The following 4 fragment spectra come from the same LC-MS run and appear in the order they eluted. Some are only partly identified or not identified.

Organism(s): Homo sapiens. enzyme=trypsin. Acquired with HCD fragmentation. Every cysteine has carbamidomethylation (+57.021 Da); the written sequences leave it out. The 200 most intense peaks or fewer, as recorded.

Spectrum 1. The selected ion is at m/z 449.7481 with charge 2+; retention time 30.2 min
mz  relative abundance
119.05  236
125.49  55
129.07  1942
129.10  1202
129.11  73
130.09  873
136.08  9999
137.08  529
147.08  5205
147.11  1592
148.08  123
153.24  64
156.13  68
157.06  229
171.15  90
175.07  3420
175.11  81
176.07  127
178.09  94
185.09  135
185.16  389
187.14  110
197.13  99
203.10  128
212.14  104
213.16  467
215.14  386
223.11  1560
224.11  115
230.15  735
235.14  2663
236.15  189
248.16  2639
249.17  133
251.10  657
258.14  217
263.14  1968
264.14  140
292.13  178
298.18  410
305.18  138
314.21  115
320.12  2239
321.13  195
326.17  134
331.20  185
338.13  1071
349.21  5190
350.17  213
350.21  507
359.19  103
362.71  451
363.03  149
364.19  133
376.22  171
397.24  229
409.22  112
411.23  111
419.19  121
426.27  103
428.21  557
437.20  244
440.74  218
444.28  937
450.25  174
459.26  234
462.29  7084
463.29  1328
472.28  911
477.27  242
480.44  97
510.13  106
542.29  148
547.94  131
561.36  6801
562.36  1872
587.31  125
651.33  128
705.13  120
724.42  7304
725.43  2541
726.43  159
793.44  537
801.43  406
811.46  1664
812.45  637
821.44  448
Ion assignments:
* 147.11 = y1 +K
* 248.16 = y2 +T
* 349.21 = y3 +T
* 462.29 = y4 +I
* 561.36 = y5 +V
* 724.42 = y6 +Y
* 362.71 = y6++
* 811.46 = y7 +S
* 175.07 = b2 +SS
* 338.13 = b3 +Y
* 437.20 = b4 +V
* 651.33 = b6 +IT
* 129.10 = y1-H2O
* 130.09 = y1-NH3
* 230.15 = y2-H2O
* 331.20 = y3-H2O
* 444.28 = y4-H2O
* 793.44 = y7-H2O
* 157.06 = b2-H2O
* 320.12 = b3-H2O
* 419.19 = b4-H2O
* 147.08 = a2
* 440.74 = prec-H2O++
* 175.11 = int TT-CO
* 185.09 = int TT-H2O
* 185.16 = int VI-CO
* 187.14 = int IT-CO
* 197.13 = int IT-H2O
* 203.10 = int TT
* 213.16 = int VI
* 215.14 = int IT
* 223.11 = int SY-CO
* 235.14 = int YV-CO
* 251.10 = int SY
* 263.14 = int YV
* 314.21 = int VIT
* 350.17 = int SYV
* 376.22 = int YVI
* 477.27 = int YVIT
* 136.08 = Y immonium
* 137.08 = Y immonium iso1
* 148.08 = a2 iso1
* 176.07 = b2 iso1
* 224.11 = int SY-CO iso1
* 236.15 = int YV-CO iso1
* 249.17 = y2 iso1
* 264.14 = int YV iso1
* 321.13 = b3-H2O iso1
* 350.21 = y3 iso1
* 463.29 = y4 iso1
* 562.36 = y5 iso1
* 725.43 = y6 iso1
* 726.43 = y6 iso2
Peptide: SSYVITTK, almost certain
Elemental formula: C40H67N9O14 | Matched intensity: 90% | Organism: Homo sapiens

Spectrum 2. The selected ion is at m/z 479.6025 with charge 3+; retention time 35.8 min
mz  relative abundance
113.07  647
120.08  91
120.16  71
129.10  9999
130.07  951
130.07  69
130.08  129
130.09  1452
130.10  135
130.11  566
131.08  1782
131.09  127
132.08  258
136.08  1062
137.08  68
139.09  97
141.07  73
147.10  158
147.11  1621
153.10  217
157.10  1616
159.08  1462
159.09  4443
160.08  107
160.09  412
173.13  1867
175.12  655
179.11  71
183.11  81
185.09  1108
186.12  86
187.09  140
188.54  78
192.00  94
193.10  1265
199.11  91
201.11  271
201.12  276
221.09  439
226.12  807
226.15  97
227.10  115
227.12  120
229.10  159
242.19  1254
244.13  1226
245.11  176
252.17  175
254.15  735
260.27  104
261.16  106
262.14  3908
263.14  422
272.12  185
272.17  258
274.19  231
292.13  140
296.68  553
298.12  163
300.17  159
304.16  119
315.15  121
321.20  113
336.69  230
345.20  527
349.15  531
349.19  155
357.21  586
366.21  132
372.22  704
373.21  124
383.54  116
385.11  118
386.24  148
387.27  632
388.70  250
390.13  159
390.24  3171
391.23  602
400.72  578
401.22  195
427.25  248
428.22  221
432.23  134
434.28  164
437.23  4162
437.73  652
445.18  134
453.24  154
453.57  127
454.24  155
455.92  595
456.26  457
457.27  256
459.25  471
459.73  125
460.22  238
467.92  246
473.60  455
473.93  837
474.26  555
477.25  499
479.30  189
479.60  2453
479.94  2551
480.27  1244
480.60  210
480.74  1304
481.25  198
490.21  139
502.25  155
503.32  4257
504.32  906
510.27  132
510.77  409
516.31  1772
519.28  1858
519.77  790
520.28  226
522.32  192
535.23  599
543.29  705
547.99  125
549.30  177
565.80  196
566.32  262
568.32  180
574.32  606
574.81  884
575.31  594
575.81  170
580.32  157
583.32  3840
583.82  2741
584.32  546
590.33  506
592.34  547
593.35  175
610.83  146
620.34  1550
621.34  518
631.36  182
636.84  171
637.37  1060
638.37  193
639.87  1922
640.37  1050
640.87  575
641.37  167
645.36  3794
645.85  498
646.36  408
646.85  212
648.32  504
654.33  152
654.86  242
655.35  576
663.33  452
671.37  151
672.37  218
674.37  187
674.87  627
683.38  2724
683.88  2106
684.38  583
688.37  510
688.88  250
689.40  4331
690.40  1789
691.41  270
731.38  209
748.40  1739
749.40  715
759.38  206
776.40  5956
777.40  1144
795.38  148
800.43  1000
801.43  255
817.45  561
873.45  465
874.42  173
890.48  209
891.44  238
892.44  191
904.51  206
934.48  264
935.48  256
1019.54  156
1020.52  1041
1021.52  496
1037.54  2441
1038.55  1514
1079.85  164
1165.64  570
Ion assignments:
* 147.11 = y1 +K
* 262.14 = y2 +D
* 390.24 = y3 +K
* 503.32 = y4 +L
* 252.17 = y4++
* 689.40 = y5 +W
* 345.20 = y5++
* 817.45 = y6 +Q
* 1037.54 = y8 +GY
* 519.28 = y8++
* 1165.64 = y9 +K
* 583.32 = y9++
* 639.87 = y10++ +I
* 683.38 = y11++ +S
* 455.92 = y11+++
* 159.08 = b2 +AS
* 457.27 = b5 +IKG
* 620.34 = b6 +Y
* 748.40 = b7 +Q
* 934.48 = b8 +W
* 645.85 = b11++ +LKD
* 129.10 = y1-H2O
* 130.09 = y1-NH3
* 244.13 = y2-H2O
* 245.11 = y2-NH3
* 372.22 = y3-H2O
* 373.21 = y3-NH3
* 672.37 = y5-NH3
* 336.69 = y5-NH3++
* 800.43 = y6-NH3
* 400.72 = y6-NH3++
* 1019.54 = y8-H2O
* 1020.52 = y8-NH3
* 510.27 = y8-H2O++
* 510.77 = y8-NH3++
* 574.32 = y9-H2O++
* 574.81 = y9-NH3++
* 631.36 = y10-NH3++
* 674.37 = y11-H2O++
* 674.87 = y11-NH3++
* 141.07 = b2-H2O
* 254.15 = b3-H2O
* 731.38 = b7-NH3
* 636.84 = b11-H2O++
* 131.08 = a2
* 592.34 = a6
* 473.60 = prec-H2O+++
* 473.93 = prec-NH3+++
* 479.60 = prec+++
* 173.13 = int SI-CO
* 183.11 = int SI-H2O
* 186.12 = int KG
* 193.10 = int GY-CO
* 201.12 = int SI
* 221.09 = int GY
* 242.19 = int IK
* 272.17 = int WL-CO
* 292.13 = int YQ
* 300.17 = int WL
* 315.15 = int QW
* 349.15 = int GYQ
* 349.19 = int KGY
* 357.21 = int LKD
* 386.24 = int SIKG
* 477.25 = int KGYQ
* 535.23 = int GYQW
* 543.29 = int WLKD
* 136.08 = Y immonium
* 159.09 = W immonium
* 137.08 = Y immonium iso1
* 160.09 = W immonium iso1
* 263.14 = y2 iso1
* 391.23 = y3 iso1
* 401.22 = y6-NH3++ iso1
* 456.26 = y11+++ iso1
* 474.26 = prec-NH3+++ iso1
* 479.94 = prec+++ iso1
* 480.27 = prec+++ iso2
* 504.32 = y4 iso1
* 519.77 = y8++ iso1
* 520.28 = y8++ iso2
* 575.31 = y9-NH3++ iso1
* 575.81 = y9-NH3++ iso2
* 583.82 = y9++ iso1
* 584.32 = y9++ iso2
* 593.35 = a6 iso1
* 621.34 = b6 iso1
* 640.37 = y10++ iso1
* 640.87 = y10++ iso2
* 641.37 = y10++ iso3
* 683.88 = y11++ iso1
* 684.38 = y11++ iso2
* 690.40 = y5 iso1
* 691.41 = y5 iso2
* 749.40 = b7 iso1
* 801.43 = y6-NH3 iso1
* 935.48 = b8 iso1
* 1021.52 = y8-NH3 iso1
* 1038.55 = y8 iso1
Peptide: ASIKGYQWLKDK, about even / ASLKGYQWLKDK, about even

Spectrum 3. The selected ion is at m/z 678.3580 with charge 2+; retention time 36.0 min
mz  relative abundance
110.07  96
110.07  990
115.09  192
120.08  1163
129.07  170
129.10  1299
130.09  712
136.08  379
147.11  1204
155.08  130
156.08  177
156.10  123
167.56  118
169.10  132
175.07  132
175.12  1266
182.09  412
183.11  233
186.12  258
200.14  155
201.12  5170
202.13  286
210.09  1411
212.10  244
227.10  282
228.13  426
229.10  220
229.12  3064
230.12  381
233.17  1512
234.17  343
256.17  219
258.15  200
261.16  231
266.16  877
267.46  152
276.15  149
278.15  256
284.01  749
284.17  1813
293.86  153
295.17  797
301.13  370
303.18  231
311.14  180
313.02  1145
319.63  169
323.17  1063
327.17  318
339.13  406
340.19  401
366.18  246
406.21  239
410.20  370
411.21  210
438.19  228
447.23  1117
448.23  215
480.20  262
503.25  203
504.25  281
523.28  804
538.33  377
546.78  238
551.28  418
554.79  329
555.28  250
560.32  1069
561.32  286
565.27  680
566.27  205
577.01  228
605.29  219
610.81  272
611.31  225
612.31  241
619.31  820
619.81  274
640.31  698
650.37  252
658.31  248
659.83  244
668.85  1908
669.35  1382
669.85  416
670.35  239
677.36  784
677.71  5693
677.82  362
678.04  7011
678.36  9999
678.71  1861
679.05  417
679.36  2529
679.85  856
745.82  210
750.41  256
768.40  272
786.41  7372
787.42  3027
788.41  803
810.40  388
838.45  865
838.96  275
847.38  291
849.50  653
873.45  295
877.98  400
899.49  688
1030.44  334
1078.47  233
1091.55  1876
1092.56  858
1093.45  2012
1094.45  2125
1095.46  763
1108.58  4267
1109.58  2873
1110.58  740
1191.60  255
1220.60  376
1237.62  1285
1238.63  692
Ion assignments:
* 147.11 = y1 +K
* 284.17 = y2 +H
* 447.23 = y3 +Y
* 560.32 = y4 +L
* 786.41 = y6 +PE
* 899.49 = y7 +L
* 229.12 = b2 +VE
* 129.10 = y1-H2O
* 130.09 = y1-NH3
* 266.16 = y2-H2O
* 768.40 = y6-H2O
* 1191.60 = b10-H2O
* 201.12 = a2
* 678.36 = prec++
* 340.19 = int Q[Deamidated]LP
* 503.25 = int PELY
* 640.31 = int PELYH
* 110.07 = H immonium
* 136.08 = Y immonium
* 202.13 = a2 iso1
* 230.12 = b2 iso1
* 448.23 = y3 iso1
* 561.32 = y4 iso1
* 787.42 = y6 iso1
Peptide: VEVQ[Deamidated]LPELYHK, more likely than not / VEVQLPELYHK selected as M+1, less likely
Organism: Homo sapiens

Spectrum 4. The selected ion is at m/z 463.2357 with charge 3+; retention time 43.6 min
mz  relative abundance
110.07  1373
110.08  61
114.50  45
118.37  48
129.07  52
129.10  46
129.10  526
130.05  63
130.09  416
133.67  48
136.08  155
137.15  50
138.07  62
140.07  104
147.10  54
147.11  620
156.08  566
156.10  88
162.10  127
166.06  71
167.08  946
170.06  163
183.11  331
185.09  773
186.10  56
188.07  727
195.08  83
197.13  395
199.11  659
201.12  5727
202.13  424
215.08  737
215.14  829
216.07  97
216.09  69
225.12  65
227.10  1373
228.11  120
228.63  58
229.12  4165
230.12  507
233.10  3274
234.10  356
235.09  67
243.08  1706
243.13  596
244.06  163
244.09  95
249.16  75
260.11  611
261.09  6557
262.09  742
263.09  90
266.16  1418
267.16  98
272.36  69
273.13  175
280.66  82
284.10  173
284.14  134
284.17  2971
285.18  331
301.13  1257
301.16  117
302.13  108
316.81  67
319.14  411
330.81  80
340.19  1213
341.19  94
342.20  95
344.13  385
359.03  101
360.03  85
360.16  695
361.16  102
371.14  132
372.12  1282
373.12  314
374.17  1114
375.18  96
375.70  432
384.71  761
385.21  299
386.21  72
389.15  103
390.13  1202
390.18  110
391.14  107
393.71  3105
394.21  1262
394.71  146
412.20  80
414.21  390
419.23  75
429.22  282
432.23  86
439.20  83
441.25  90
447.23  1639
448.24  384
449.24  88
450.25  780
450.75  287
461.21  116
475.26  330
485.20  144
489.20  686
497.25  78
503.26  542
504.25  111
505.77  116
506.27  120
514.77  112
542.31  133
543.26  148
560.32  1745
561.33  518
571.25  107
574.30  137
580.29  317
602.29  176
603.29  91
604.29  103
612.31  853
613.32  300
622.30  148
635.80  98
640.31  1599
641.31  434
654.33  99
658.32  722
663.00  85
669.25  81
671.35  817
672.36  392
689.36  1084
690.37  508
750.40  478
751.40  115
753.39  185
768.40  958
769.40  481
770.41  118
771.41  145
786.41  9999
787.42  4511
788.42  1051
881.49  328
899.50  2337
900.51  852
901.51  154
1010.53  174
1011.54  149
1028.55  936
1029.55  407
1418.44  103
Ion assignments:
* 147.11 = y1 +K
* 284.17 = y2 +H
* 447.23 = y3 +Y
* 560.32 = y4 +L
* 280.66 = y4++
* 689.36 = y5 +E
* 786.41 = y6 +P
* 393.71 = y6++
* 899.50 = y7 +L
* 450.25 = y7++
* 1028.55 = y8 +Q[Deamidated]
* 514.77 = y8++
* 580.29 = y9++ +M
* 229.12 = b2 +VE
* 360.16 = b3 +M
* 489.20 = b4 +Q[Deamidated]
* 602.29 = b5 +L
* 129.10 = y1-H2O
* 130.09 = y1-NH3
* 266.16 = y2-H2O
* 429.22 = y3-H2O
* 542.31 = y4-H2O
* 671.35 = y5-H2O
* 768.40 = y6-H2O
* 384.71 = y6-H2O++
* 881.49 = y7-H2O
* 441.25 = y7-H2O++
* 1010.53 = y8-H2O
* 505.77 = y8-H2O++
* 201.12 = a2
* 461.21 = a4
* 199.11 = int PE-CO
* 215.14 = int Q[Deamidated]L-CO
* 227.10 = int PE
* 233.10 = int EM-CO
* 243.08 = int EM-H2O
* 243.13 = int Q[Deamidated]L
* 261.09 = int EM
* 273.13 = int YH-CO
* 301.13 = int YH
* 340.19 = int Q[Deamidated]LP
* 372.12 = int EMQ[Deamidated]-H2O
* 374.17 = int MQ[Deamidated]L
* 390.13 = int EMQ[Deamidated]
* 414.21 = int LYH
* 543.26 = int ELYH
* 640.31 = int PELYH
* 110.07 = H immonium
* 136.08 = Y immonium
* 202.13 = a2 iso1
* 228.11 = int PE iso1
* 230.12 = b2 iso1
* 234.10 = int EM-CO iso1
* 244.09 = int EM-H2O iso1
* 262.09 = int EM iso1
* 267.16 = y2-H2O iso1
* 285.18 = y2 iso1
* 302.13 = int YH iso1
* 341.19 = int Q[Deamidated]LP iso1
* 361.16 = b3 iso1
* 373.12 = int EMQ[Deamidated]-H2O iso1
* 375.18 = int MQ[Deamidated]L iso1
* 385.21 = y6-H2O++ iso1
* 391.14 = int EMQ[Deamidated] iso1
* 394.21 = y6++ iso1
* 394.71 = y6++ iso2
* 448.24 = y3 iso1
* 449.24 = y3 iso2
* 450.75 = y7++ iso1
* 561.33 = y4 iso1
* 603.29 = b5 iso1
* 641.31 = int PELYH iso1
* 672.36 = y5-H2O iso1
* 690.37 = y5 iso1
* 769.40 = y6-H2O iso1
* 770.41 = y6-H2O iso2
* 787.42 = y6 iso1
* 788.42 = y6 iso2
* 900.51 = y7 iso1
* 901.51 = y7 iso2
* 1011.54 = y8-H2O iso1
* 1029.55 = y8 iso1
Peptide: VEMQ[Deamidated]LPELYHK, almost certain
Elemental formula: C63H98N14O19S | Matched intensity: 85% | Organism: Homo sapiens